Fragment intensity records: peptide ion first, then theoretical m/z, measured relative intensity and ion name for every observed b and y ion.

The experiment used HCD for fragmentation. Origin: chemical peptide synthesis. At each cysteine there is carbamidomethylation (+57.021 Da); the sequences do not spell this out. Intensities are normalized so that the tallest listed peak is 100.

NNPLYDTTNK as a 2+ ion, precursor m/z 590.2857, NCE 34
147.113	44.9 = y1
229.093	36.1 = b2
261.156	12.2 = y2
326.146	9.0 = b3
362.203	7.8 = y3
463.251	30.5 = y4
476.243	36.4 = y8 2+
578.278	30.7 = y5
741.341	81.2 = y6
854.425	36.5 = y7
951.478	100.0 = y8

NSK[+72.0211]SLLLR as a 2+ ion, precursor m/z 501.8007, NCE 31
175.119	50.3 = y1
202.082	12.8 = b2
245.119	1.9 = b4 2+
288.203	35.4 = y2
401.287	31.9 = y3
402.198	15.4 = b3
444.779	2.0 = y7 2+
489.230	2.7 = b4
514.371	23.3 = y4
601.403	100.0 = y5
602.314	1.5 = b5
801.519	41.2 = y6
888.551	10.1 = y7

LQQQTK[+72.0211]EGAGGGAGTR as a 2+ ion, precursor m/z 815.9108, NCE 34
175.119	100.0 = y1
242.150	12.4 = b2
575.290	7.2 = y7
646.327	3.3 = y8
678.331	2.2 = b14 2+
703.348	13.2 = y9
799.431	38.4 = b6
832.391	9.1 = y10
1032.507	7.0 = y11
1133.555	9.6 = y12
1261.613	5.2 = y13
1389.672	4.0 = y14

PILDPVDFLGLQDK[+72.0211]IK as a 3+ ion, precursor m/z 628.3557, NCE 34
147.113	14.3 = y1
211.144	17.7 = b2
439.255	64.0 = b4
536.308	17.4 = b5
575.340	38.1 = y4
703.398	31.4 = y5
750.403	56.0 = b7
873.504	100.0 = y7
897.472	31.3 = b8
986.588	15.7 = y8

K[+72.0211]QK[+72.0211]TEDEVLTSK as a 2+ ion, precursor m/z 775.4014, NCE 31
147.113	20.9 = y1
234.145	42.0 = y2
329.182	100.0 = b2
335.193	55.6 = y3
437.711	1.9 = b6 2+
448.277	44.0 = y4
502.233	1.0 = b7 2+
511.256	0.7 = y9 2+
529.298	49.2 = b3
547.345	13.3 = y5
551.767	3.5 = b8 2+
608.309	0.1 = b9 2+
611.314	2.4 = y10 2+
630.346	5.4 = b4
658.833	0.9 = b10 2+
675.343	3.8 = y11 2+
676.388	17.9 = y6
759.388	7.1 = b5
791.415	17.7 = y7
874.415	4.7 = b6
920.457	27.3 = y8
1003.458	15.1 = b7
1021.505	65.4 = y9
1102.526	4.0 = b8
1215.610	1.9 = b9
1221.621	78.6 = y10
1316.658	0.3 = b10
1349.679	8.5 = y11
1403.690	0.2 = b11

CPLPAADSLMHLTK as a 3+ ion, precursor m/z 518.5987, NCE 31
147.113	100.0 = y1
248.160	42.1 = y2
249.655	1.4 = y4 2+
258.091	8.3 = b2
361.245	7.4 = y3
371.175	58.5 = b3
468.228	8.6 = b4
472.747	2.6 = y8 2+
498.303	11.9 = y4
508.266	9.8 = y9 2+
539.265	9.2 = b5
543.784	1.4 = y10 2+
592.311	30.2 = y11 2+
597.276	7.3 = b11 2+
629.344	22.3 = y5
648.853	8.6 = y12 2+
704.342	3.2 = b13 2+
725.329	8.7 = b7
742.428	5.7 = y6
812.361	7.0 = b8
829.460	19.7 = y7
925.445	0.9 = b9
944.487	18.7 = y8
1015.524	12.5 = y9
1056.485	2.9 = b10
1086.561	8.6 = y10
1183.614	5.1 = y11

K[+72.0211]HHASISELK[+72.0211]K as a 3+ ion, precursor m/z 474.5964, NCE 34
147.113	33.0 = y1
238.124	13.1 = b3 2+
273.643	28.1 = b4 2+
317.159	55.6 = b5 2+
338.182	57.7 = b2
347.229	81.4 = y2
373.701	3.4 = b6 2+
417.217	4.3 = b7 2+
460.313	51.8 = y3
475.241	21.6 = b3
481.738	3.6 = b8 2+
542.803	5.1 = y9 2+
546.278	26.2 = b4
589.356	26.9 = y4
611.333	4.6 = y10 2+
633.310	59.9 = b5
676.388	100.0 = y5
746.394	4.2 = b6
789.472	12.5 = y6
876.504	6.4 = y7
947.541	2.8 = y8
962.469	6.9 = b8
1075.553	3.1 = b9

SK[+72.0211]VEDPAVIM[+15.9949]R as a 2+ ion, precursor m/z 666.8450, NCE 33
175.119	12.2 = y1
288.155	100.0 = b2
316.150	0.9 = b5 2+
322.154	3.7 = y2
351.702	2.1 = y6 2+
387.224	31.4 = b3
409.215	1.8 = y7 2+
435.238	8.6 = y3
516.266	3.1 = b4
534.307	2.3 = y4
605.344	4.1 = y5
623.329	20.8 = y10 2+
631.293	3.7 = b5
702.397	70.5 = y6
817.424	16.1 = y7
898.452	1.6 = b8
946.466	34.0 = y8
1045.535	36.4 = y9

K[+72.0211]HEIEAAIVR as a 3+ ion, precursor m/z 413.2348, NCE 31
175.119	96.7 = y1
194.139	5.9 = y3 2+
229.658	6.8 = y4 2+
234.116	5.8 = b3 2+
265.176	3.0 = y5 2+
274.187	78.9 = y2
290.658	7.8 = b4 2+
338.182	39.2 = b2
355.179	6.9 = b5 2+
387.271	100.0 = y3
390.698	5.7 = b6 2+
426.217	5.1 = b7 2+
458.309	84.1 = y4
467.225	59.1 = b3
529.346	67.6 = y5
580.309	48.2 = b4
658.388	11.5 = y6
709.352	33.7 = b5
780.389	23.3 = b6
851.426	14.4 = b7

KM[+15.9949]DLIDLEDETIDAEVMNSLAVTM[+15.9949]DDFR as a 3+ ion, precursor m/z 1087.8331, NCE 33
175.119	22.4 = y1
276.138	2.7 = b2
322.187	100.0 = y2
391.165	8.8 = b3
437.214	28.4 = y3
504.249	17.1 = b4
545.260	3.6 = b9 2+
552.241	15.9 = y4
609.782	3.0 = b10 2+
617.333	43.9 = b5
660.305	13.2 = b11 2+
699.277	16.3 = y5
732.360	26.7 = b6
774.361	17.7 = b13 2+
800.324	81.8 = y6
809.879	10.8 = b14 2+
845.444	27.5 = b7
874.401	8.0 = b15 2+
899.393	52.4 = y7
923.935	3.6 = b16 2+
970.430	78.8 = y8
974.486	26.2 = b8
1083.514	33.3 = y9
1089.513	20.3 = b9
1170.546	26.8 = y10
1218.556	20.9 = b10
1284.589	33.7 = y11
1319.604	23.4 = b11
1415.629	32.9 = y12
1432.688	14.7 = b12
1514.698	11.2 = y13
1547.714	8.0 = b13
1618.752	5.7 = b14
1643.740	3.6 = y14
1747.794	7.9 = b15
1846.863	4.7 = b16

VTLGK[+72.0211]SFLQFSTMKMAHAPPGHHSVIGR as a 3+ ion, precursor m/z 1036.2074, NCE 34
175.119	70.8 = y1
201.123	16.0 = b2
286.176	10.0 = b5 2+
314.207	7.2 = b3
371.229	16.4 = b4
805.443	100.0 = y7
805.445	100.0 = b7
918.529	23.7 = b8
1127.607	9.9 = y11
1466.752	95.4 = b27 2+

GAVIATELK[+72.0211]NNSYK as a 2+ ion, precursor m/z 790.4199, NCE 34
129.066	4.7 = b2
147.113	18.4 = y1
228.134	100.0 = b3
310.176	10.4 = y2
341.218	16.7 = b4
397.208	19.8 = y3
412.255	7.7 = b5
511.251	18.3 = y4
625.294	43.8 = y5
825.410	43.6 = y6
938.494	37.9 = y7
1067.537	31.5 = y8
1168.584	66.6 = y9
1239.622	74.2 = y10
1352.706	15.5 = y11

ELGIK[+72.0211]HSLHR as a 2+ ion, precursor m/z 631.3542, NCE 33
175.119	56.4 = y1
243.134	6.4 = b2
300.155	30.2 = b3
312.178	21.6 = y2
325.180	8.1 = y5 2+
413.239	4.3 = b4
425.238	22.1 = y6 2+
425.262	15.1 = y3
481.780	8.1 = y7 2+
510.291	67.3 = y8 2+
512.294	50.5 = y4
566.833	15.8 = y9 2+
613.356	6.1 = b5
649.353	100.0 = y5
849.469	86.3 = y6
950.531	4.6 = b8
962.553	10.5 = y7
1019.574	60.0 = y8
1087.589	6.1 = b9